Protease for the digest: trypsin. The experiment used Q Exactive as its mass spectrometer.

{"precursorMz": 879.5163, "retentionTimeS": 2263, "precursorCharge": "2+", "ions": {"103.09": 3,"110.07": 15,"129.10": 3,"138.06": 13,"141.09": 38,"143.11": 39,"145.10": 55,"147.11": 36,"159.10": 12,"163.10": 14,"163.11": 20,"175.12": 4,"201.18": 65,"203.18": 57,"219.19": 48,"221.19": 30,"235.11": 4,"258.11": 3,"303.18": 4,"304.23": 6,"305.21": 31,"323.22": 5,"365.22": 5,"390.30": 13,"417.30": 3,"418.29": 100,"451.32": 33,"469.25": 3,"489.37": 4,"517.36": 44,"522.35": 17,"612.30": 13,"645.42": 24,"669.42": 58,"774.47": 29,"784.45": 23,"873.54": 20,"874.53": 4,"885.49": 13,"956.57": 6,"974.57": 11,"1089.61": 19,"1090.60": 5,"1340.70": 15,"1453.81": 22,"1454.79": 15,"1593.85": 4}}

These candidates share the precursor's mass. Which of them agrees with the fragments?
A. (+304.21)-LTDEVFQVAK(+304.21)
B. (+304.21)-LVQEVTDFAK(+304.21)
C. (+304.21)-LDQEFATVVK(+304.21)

Best fit: B
Tally of matched b and y ions: 3 for A, 12 for B and 2 for C.

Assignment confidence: confident, 99%
Peak annotations:
mz,ion
451.32,y1 +K(+304.21)
522.35,y2 +A
669.42,y3 +F
784.45,y4 +D
885.49,y5 +T
418.29,b1 +(+304.21)-L
517.36,b2 +V
645.42,b3 +Q
774.47,b4 +E
873.54,b5 +V
974.57,b6 +T
1089.61,b7 +D
956.57,b6-H2O
390.30,a1
489.37,a2
258.11,internal-QE
305.21,tag ion